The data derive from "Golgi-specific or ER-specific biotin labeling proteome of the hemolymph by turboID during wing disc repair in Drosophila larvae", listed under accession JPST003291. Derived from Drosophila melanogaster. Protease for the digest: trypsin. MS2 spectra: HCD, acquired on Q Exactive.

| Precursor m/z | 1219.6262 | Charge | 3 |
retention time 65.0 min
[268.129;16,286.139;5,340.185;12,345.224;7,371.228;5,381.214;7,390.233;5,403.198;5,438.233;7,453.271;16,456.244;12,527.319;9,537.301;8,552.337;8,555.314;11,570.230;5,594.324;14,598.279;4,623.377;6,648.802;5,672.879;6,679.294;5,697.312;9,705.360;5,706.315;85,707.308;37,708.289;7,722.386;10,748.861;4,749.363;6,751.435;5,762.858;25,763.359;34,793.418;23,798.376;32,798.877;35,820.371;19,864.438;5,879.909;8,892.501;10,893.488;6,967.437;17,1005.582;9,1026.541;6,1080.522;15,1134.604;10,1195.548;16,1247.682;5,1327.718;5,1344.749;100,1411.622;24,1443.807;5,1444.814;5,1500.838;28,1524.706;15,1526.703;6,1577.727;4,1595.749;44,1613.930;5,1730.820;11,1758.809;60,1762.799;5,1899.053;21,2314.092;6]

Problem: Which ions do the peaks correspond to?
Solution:
m/z 390.233: y4
m/z 537.301: y5
m/z 594.324: y6
m/z 722.386: y7
m/z 793.418: y8
m/z 1134.604: y11
m/z 1344.749: y13
m/z 672.879: y13^2
m/z 1443.807: y14
m/z 1500.838: y15
m/z 1613.930: y16
m/z 1899.053: y19
m/z 570.230: b5
m/z 820.371: b7
m/z 967.437: b8
m/z 1080.522: b9
m/z 1195.548: b10
m/z 598.279: b10^2
m/z 648.802: b11^2
m/z 1411.622: b12
m/z 706.315: b12^2
m/z 1524.706: b13
m/z 762.858: b13^2
m/z 1595.749: b14
m/z 798.376: b14^2
m/z 1758.809: b15
m/z 879.909: b15^2
m/z 705.360: y7-NH3
m/z 438.233: y9-NH3^2
m/z 1327.718: y13-NH3
m/z 697.312: b12-H2O^2
m/z 1577.727: b14-H2O
m/z 1730.820: a15
m/z 268.129: internal PTS-H2O
m/z 286.139: internal PTS
m/z 340.185: internal PLE
m/z 453.271: internal PLEL
m/z 456.244: internal PTSIG
m/z 552.337: internal PLELV
m/z 555.314: internal PTSIGV
m/z 623.377: internal PLELVA
m/z 763.359: b13^2 M+1
m/z 798.877: b14^2 M+1
m/z 1444.814: y14 M+1

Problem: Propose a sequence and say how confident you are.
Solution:
* (pyro)-QFSSHHLFLDTDLAYPTSIGVPLELVAQGFAATK (prob. 99%)

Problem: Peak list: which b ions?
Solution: b5, b7, b8, b9, b10, b11, b12, b13, b14 and b15.